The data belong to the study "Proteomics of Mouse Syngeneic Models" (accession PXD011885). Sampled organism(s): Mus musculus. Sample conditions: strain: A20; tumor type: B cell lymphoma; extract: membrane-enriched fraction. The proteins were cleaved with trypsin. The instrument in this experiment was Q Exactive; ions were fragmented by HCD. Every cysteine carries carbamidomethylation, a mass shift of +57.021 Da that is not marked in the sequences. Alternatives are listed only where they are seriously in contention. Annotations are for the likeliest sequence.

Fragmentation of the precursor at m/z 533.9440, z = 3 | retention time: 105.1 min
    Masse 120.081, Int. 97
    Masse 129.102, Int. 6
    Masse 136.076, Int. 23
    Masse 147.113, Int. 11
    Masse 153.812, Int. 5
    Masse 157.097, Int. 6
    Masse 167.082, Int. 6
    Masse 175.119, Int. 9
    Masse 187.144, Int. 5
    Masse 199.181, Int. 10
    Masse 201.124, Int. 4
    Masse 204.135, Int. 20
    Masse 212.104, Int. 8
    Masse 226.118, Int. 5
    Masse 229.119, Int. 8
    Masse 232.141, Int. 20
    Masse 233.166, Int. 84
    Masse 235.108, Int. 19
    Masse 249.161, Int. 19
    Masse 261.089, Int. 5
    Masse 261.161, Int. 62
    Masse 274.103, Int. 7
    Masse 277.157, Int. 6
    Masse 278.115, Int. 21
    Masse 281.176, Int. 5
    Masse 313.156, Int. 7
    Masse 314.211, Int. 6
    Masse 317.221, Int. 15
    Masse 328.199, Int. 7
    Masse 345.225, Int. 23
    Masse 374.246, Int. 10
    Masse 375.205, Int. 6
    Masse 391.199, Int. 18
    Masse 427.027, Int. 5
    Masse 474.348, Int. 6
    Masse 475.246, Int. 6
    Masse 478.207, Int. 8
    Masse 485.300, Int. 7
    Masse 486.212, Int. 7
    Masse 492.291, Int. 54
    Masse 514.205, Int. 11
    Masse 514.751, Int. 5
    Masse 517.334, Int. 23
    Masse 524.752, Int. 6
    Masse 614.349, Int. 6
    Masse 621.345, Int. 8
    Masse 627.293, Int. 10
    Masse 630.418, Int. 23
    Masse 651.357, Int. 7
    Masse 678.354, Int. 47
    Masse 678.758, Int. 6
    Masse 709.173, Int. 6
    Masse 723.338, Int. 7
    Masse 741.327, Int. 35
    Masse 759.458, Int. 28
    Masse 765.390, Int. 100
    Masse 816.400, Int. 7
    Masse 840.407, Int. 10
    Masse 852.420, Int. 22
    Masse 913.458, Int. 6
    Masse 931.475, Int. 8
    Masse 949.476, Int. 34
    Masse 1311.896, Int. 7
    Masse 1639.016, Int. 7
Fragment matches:
imm(F)	120.081
imm(Y)	136.076
y(1)	175.119
int. NP	212.104
y(2)	232.141
a(2)	233.166
int. IY-CO	249.161
b(2)	261.161
int. SGE	274.103
int. IY	277.157
int. YN	278.115
y(3)-NH3	328.199
y(3)	345.225
b(3)	374.246
int. IYN	391.199
y(9)++	475.246
y(4)	492.291
y(5)	621.345
b(5)	651.357
y(6)	678.354
y(7)	765.390
y(8)	852.420
y(9)-H2O	931.475
y(9)	949.476
Shortlist:
- LFIYNPSSGEFLGR - near certain, 99%
Modifications: none
Monoisotopic mass: 1598.8093 Da
Apparently also in the isolation window: DFNHINVELSLLGK, 3+, precursor 533.63. Ions: y(1) 147.113, y(2) 204.135, y(3) 317.221, b(4) 514.205, y(5) 517.334, b(5) 627.293, y(6) 630.418, y(7) 759.458, b(7) 840.407